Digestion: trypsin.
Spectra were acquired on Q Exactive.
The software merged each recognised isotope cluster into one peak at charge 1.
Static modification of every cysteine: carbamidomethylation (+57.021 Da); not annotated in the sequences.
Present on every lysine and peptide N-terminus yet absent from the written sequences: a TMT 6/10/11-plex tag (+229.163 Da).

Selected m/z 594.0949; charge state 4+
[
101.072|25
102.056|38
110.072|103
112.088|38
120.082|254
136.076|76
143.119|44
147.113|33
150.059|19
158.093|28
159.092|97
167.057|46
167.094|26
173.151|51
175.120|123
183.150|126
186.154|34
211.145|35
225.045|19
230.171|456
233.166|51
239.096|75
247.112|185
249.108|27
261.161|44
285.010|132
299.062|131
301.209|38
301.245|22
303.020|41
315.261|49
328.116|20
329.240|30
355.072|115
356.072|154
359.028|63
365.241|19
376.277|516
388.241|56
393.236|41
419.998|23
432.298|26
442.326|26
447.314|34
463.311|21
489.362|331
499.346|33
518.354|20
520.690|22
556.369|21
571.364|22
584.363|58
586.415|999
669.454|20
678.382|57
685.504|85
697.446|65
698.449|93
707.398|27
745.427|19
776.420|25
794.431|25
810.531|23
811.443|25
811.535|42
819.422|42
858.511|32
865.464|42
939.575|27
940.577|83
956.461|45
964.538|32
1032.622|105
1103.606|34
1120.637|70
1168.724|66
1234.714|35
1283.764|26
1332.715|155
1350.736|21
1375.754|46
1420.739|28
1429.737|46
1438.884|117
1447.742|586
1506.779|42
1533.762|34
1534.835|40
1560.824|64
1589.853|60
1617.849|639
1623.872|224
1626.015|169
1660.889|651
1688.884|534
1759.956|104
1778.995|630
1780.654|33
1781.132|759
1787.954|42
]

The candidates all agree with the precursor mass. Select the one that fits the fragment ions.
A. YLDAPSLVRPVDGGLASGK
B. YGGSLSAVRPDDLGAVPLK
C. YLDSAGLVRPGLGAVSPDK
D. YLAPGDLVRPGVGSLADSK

Answer: B
Tally of matched b and y ions: 2 for A, 15 for B, 2 for C and 3 for D.

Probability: 0.99
Annotated peaks: 112.088 [Imm-R-NH3], 136.076 [Imm-Y], 230.171 [intact tag], 328.116 [internal PDD], 365.241 [a1], 376.277 [y1], 393.236 [b1], 489.362 [y2], 586.415 [y3], 707.398 [b5], 776.420 [b6-H2O], 794.431 [b6], 865.464 [b7], 964.538 [b8], 1103.606 [b9-NH3], 1120.637 [b9], 1332.715 [b11], 1429.737 [b12-H2O], 1447.742 [b12], 1560.824 [b13], 1589.853 [a14], 1617.849 [b14], 1660.889 [a15], 1688.884 [b15], 1759.956 [a16], 1787.954 [b16]